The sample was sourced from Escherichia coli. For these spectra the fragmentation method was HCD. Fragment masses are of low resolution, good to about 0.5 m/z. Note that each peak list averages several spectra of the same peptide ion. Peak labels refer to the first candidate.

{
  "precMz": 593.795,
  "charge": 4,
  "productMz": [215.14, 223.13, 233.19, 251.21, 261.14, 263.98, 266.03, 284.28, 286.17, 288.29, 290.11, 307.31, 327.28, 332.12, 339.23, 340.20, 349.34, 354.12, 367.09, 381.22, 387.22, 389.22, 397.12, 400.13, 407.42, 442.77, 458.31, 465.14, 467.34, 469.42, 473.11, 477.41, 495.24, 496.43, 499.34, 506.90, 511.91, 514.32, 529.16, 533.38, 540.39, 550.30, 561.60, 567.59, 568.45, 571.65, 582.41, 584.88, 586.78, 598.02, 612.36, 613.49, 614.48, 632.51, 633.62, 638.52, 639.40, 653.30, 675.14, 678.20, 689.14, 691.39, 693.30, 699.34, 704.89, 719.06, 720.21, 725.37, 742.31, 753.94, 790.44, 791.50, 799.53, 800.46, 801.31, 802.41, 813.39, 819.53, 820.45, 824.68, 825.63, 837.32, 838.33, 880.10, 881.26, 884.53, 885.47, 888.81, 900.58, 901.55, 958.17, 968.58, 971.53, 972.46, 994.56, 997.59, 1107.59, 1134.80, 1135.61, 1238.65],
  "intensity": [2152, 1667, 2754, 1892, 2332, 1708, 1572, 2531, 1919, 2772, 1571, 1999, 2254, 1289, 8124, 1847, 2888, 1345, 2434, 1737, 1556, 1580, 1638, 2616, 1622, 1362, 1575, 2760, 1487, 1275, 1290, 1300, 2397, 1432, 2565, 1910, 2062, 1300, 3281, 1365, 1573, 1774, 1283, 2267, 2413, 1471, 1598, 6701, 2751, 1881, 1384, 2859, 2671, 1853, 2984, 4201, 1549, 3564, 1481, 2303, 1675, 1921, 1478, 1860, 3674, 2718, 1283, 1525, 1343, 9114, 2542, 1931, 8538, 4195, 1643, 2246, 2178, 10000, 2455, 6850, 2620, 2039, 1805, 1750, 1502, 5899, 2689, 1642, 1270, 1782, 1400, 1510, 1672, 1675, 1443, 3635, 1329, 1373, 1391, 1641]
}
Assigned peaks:
233.19	a_2
261.14	b_2
290.11	y_2
389.22	y_3
469.42	b_8^2+
613.49	y_5
633.62	y_11^2+
638.52	y_17^3+
704.89	y_19^3+
725.37	b_6 or y_6-NH3
742.31	y_6
753.94	y_20^3+
813.39	y_7
824.68	y_15^2+
884.53	y_8
885.47	y_8 13C
888.81	y_16^2+
997.59	y_9
1107.59	b_10
1238.65	b_11
Hits: {"IFAQHQPDAVMHLAAESHVDR": "very strong"}
Modifications: none
Formula: C103H158N32O31S
Matched intensity: 25%
From protein: dTDP-glucose 4,6-dehydratase 1 (rfbB, P37759)
Taxon: Escherichia coli
Order not shown by the fragments: A3-Q4, P7-D8, A9-V10, S17-H18, D20-R21